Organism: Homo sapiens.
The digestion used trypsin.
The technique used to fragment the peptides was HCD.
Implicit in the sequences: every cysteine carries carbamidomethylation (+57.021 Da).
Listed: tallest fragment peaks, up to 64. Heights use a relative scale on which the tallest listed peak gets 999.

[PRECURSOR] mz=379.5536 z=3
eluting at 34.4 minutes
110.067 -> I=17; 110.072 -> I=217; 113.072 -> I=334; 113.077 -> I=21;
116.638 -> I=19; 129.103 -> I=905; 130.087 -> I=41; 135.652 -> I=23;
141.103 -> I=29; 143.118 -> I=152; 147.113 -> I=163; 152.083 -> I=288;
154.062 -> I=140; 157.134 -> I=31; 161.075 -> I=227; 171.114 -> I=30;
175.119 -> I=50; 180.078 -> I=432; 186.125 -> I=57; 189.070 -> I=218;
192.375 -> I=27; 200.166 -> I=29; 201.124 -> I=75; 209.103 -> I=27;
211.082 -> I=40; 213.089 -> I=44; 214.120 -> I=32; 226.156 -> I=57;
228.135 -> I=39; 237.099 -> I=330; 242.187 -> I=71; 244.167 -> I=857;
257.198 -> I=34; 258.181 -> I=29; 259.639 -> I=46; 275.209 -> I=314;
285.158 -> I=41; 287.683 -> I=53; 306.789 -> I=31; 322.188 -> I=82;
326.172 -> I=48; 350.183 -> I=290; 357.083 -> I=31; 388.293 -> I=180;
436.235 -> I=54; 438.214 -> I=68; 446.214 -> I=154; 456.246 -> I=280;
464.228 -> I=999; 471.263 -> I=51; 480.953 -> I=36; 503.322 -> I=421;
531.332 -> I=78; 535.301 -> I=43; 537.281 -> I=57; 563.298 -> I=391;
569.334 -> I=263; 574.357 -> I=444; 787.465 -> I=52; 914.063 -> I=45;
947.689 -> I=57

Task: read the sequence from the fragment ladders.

For the precursor at m/z 379.5536 in charge state 3+, the neutral mass is 1135.639 Da.

Stepping through the y ions from the C-terminus, beginning from water plus a proton (19.018):
y1 147.113: +128.095 = K
y2 275.209: +128.096 = K
y3 388.293: +113.084 = L/I
y4 503.322: +115.029 = D
y5 574.357: +71.035 = A
y7 787.465: +213.108 = a gap that may be G + R, or N + V (this step gives no order)
Whole peptide (MH+) minus the last y ion: 349.18 = an unresolved gap

b series from the N-terminal end, starting value H+ (1.007):
b1 180.078: +179.071 = H with the terminal +42.01
b2 237.099: +57.021 = G
b3 350.183: +113.084 = L/I
b4 464.228: +114.045 = N
b5 563.298: +99.070 = V

Peptide match [Acetyl]-HGINVADIKK; calc. mass 1135.635 Da. The steps do not tell L from I, so the letters chosen there are not shown by the ladders.

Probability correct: 99%
Fragment assignments: 110.072 H immonium, 129.103 y1-H2O, 130.087 y1-NH3, 143.118 int(GI-CO), 147.113 y1, 152.083 a1, 171.114 int(GI), 180.078 b1, 186.125 int(NV-CO), 209.103 a2, 214.120 int(NV), 228.135 int(IN), 237.099 b2, 242.187 int(IK), 257.198 y2-H2O, 258.181 y2-NH3, 275.209 y2, 285.158 int(GIN), 287.683 y5(2+), 322.188 a3, 350.183 b3, 388.293 y3, 436.235 a4, 446.214 b4-H2O, 464.228 b4, 503.322 y4, 535.301 a5, 563.298 b5, 574.357 y5, 787.465 y7